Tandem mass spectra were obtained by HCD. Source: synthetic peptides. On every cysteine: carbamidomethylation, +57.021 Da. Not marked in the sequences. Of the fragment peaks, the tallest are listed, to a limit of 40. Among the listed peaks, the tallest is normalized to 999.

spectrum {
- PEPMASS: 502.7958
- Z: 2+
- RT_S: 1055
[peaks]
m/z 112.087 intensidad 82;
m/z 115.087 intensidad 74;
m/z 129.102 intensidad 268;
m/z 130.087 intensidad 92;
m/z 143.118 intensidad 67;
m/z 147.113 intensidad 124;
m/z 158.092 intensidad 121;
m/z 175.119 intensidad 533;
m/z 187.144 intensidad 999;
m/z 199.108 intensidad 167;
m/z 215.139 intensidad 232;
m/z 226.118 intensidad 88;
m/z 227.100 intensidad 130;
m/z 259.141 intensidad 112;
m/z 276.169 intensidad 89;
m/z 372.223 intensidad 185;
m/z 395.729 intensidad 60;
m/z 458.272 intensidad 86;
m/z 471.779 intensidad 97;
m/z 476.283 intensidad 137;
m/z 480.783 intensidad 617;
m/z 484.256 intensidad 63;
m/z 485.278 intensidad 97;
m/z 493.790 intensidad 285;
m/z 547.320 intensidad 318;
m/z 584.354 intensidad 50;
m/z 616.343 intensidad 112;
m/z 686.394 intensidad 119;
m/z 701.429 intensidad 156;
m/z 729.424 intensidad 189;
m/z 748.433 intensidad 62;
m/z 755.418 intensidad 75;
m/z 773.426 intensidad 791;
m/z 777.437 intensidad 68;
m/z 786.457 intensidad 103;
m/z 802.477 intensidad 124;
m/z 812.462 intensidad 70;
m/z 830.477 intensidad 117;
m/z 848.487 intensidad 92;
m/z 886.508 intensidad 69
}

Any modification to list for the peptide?
No.

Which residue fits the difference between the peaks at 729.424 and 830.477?
It works out to 101.053, which fits threonine (T) (residue mass 101.048).

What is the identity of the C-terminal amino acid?
Arginine, R.

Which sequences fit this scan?
TLSRASLTR, probability 0.99

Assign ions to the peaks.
{"Imm-R-NH3": 112.087, "y1-NH3": 158.092, "y1": 175.119, "a2": 187.144, "b2": 215.139, "y2-NH3": 259.141, "y2": 276.169, "y3-NH3": 372.223, "y7++": 395.729, "b4": 458.272, "y4": 476.283, "p-H2O++": 493.790, "y5": 547.320, "b6": 616.343, "y6-NH3": 686.394, "a7": 701.429, "b7": 729.424, "y7-NH3": 773.426, "a8": 802.477, "b8-H2O": 812.462, "b8": 830.477, "y8-NH3": 886.508}

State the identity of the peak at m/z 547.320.
m/z: 547.320 | Ion: y5 | Description: the last 5 residues (ASLTR), charge 1+

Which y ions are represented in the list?
y1, y2, y4, y5 and y7.

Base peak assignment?
Ion: a2. m/z: 187.144. Corresponds to the first 2 residues (TL), charge 1+, minus CO.